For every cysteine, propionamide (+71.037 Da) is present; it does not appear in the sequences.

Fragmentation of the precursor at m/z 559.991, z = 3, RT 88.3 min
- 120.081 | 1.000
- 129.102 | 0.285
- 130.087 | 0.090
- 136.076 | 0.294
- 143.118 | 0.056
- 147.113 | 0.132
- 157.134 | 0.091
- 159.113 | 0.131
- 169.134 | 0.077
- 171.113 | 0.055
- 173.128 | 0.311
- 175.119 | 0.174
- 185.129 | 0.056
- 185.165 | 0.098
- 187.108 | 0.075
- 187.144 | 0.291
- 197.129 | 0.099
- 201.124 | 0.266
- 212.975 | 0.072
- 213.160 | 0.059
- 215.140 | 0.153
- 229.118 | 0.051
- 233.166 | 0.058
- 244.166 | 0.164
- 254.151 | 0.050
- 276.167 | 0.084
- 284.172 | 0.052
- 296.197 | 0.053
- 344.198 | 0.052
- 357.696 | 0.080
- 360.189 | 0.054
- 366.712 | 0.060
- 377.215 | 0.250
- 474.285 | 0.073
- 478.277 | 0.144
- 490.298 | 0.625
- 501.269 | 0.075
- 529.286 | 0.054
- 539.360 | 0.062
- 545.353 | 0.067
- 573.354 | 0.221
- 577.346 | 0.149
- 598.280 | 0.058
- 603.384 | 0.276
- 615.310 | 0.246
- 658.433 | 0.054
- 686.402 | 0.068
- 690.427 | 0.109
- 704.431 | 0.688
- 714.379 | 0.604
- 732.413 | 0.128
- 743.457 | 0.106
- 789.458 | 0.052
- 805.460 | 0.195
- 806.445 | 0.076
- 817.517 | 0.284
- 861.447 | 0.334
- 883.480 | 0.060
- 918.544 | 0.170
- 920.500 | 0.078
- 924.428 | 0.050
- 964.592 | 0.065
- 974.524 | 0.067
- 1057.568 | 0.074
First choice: KGTDVNVFITILTTR [99%]
Modified residues: none | Backbone bonds with an ion: 10 of 14 | Observed mass: 1676.951 Da | Stretches of unproven order: K1-V5
Assigned peaks: 120.08 = immonium F, 704.43 = y6, 490.30 = y4, 714.38 = b7, 861.45 = b8, 187.14 = int. IT-CO, 817.52 = y7, 603.38 = y5, 377.22 = y3, 615.31 = b6, 175.12 = y1, 215.14 = int. IT, 197.13 = int. IT-H2O, 276.17 = y2, 357.70 = b7++, 501.27 = b5, 1057.57 = b10-H2O, 474.29 = y8-NH3++, 974.52 = b9, 964.59 = y8, 598.28 = b6-NH3, 360.19 = y3-NH3, 529.29 = b10-H2O++

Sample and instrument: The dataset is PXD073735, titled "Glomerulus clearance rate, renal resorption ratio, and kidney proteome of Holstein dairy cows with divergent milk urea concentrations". The analysed material came from Bos taurus. Recorded for this sample: strain: German Holstein; material: kidney cortex and medulla; medium: total mixed ration, 15% crude protein. Peptides were generated by digestion with trypsin. The measurements were made on Q Exactive HF.